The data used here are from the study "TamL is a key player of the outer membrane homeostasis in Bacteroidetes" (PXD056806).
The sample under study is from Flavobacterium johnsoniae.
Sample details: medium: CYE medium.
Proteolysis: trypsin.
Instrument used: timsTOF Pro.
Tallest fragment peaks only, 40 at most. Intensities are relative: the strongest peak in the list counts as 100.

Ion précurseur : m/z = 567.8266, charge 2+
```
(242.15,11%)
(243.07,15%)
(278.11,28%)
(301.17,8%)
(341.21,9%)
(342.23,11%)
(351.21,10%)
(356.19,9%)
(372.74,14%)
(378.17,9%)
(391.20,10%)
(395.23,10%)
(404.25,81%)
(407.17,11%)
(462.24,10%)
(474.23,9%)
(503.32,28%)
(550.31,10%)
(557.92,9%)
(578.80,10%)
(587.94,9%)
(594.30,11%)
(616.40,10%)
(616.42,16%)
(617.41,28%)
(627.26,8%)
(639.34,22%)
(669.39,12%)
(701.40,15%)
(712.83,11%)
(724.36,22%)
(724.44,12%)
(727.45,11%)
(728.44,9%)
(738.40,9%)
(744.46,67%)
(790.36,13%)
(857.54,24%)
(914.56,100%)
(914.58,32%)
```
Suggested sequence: GYGLQLVTGVK (confidence 0.99)
Mass error: -5.1 ppm; Matched intensity: 48%; Cleavages seen: 6 of 10; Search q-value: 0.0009
Explained peaks: 914.56 [y(9)]; 404.25 [y(4)]; 744.46 [y(7)]; 503.32 [y(5)]; 278.11 [b(3)]; 857.54 [y(8)]; 372.74 [y(7) 2+]; 616.40 [y(6)]; 391.20 [b(4)]